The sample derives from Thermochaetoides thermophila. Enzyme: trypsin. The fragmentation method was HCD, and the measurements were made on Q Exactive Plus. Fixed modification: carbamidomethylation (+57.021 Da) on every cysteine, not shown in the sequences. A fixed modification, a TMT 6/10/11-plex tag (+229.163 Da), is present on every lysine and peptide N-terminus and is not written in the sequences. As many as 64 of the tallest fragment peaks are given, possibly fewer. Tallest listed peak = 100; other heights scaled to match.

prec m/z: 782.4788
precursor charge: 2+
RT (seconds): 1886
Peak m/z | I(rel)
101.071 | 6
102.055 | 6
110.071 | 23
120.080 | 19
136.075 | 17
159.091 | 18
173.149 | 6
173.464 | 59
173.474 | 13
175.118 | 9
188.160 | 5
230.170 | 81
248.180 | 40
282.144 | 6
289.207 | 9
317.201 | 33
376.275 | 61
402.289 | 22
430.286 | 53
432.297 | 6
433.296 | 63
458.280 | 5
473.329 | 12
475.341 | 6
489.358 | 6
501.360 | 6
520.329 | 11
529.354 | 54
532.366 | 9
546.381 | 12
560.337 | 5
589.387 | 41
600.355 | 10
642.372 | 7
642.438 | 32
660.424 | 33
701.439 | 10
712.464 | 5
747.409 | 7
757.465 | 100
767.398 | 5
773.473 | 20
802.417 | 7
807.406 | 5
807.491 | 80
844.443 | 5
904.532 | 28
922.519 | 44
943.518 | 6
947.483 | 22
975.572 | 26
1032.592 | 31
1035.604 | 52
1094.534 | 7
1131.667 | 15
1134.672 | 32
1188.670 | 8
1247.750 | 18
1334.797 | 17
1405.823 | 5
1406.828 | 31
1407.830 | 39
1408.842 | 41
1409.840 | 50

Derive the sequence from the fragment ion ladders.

Precursor m/z = 782.4788, charge = 2+, neutral mass = 1562.943 Da.

y ladder (C-terminus first), start = water + proton (19.018):
y1 376.275: +357.257 = K(+229.16)
y2 433.296: +57.021 = G
y3 532.366: +99.070 = V
y4 589.387: +57.021 = G
y5 660.424: +71.037 = A
y6 807.491: +147.067 = F
y7 922.519: +115.028 = a gap consistent with D
y8 1035.604: +113.085 = L/I
y9 1134.672: +99.068 = V
y10 1247.750: +113.078 = L/I
Remainder from the last y ion to MH+: 316.20 = S with the terminal +229.16

b ions: N-terminus first, starting mass one proton (1.007):
b1 317.201: +316.194 = S with the terminal +229.16
b2 430.286: +113.085 = L/I
b3 529.354: +99.068 = V
b4 642.438: +113.084 = L/I
b5 757.465: +115.027 = a gap consistent with D
b6 904.532: +147.067 = F
b7 975.572: +71.040 = A
b8 1032.592: +57.020 = G
b9 1131.667: +99.075 = V
From the last b ion up to MH+ less water: 414.27 = perhaps G + K(+229.16) (order unknown)

From these steps alone: SLVL[115.027]FAGVGK. L is written for L/I.

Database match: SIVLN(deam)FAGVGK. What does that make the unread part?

115.027: N(deam), 115.027 by calculation
The whole peptide comes to 1562.944 Da, against 1562.943 measured.

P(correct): 99%
Interpreted peaks: 376.275 [y1], 433.296 [y2], 532.366 [y3], 589.387 [y4], 660.424 [y5], 807.491 [y6], 922.519 [y7], 1035.604 [y8], 1134.672 [y9], 1247.750 [y10], 317.201 [b1], 430.286 [b2], 529.354 [b3], 642.438 [b4], 757.465 [b5], 904.532 [b6], 975.572 [b7], 1032.592 [b8], 1131.667 [b9], 289.207 [a1], 402.289 [a2], 501.360 [a3], 773.473 [precursor-H2O(2+)], 120.080 [imm F], 230.170 [whole tag]